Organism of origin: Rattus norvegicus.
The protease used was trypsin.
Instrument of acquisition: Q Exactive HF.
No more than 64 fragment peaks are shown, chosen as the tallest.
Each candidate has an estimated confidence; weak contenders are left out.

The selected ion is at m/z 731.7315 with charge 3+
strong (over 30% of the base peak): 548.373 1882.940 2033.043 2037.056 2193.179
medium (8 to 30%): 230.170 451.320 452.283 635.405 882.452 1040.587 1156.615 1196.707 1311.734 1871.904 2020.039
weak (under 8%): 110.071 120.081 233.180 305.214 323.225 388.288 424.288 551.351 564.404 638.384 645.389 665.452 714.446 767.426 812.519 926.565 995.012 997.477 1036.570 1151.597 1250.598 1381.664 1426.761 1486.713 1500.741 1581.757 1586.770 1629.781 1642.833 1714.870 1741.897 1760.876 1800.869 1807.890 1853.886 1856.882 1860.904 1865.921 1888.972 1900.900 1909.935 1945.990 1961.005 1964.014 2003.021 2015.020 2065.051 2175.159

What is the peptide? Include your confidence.
[TMTpro]-FVSEDDRNNFTLK[TMTpro]
Confidence: 0.99

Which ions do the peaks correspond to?
Imm-F = 120.081; intact tag = 305.214; a1 = 424.288; y1 = 451.320; b1 = 452.283; b2 = 551.351; y2 = 564.404; b3 = 638.384; y3 = 665.452; b4 = 767.426; y4 = 812.519; b5 = 882.452; y5 = 926.565; b6 = 997.477; y7 = 1196.707; b8-NH3 = 1250.598; y8 = 1311.734; b9 = 1381.664; y9 = 1426.761; b11 = 1629.781; y11 = 1642.833; y12 = 1741.897; precursor = 2193.179

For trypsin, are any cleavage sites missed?
Cleavage did not occur after R7; the total is 1.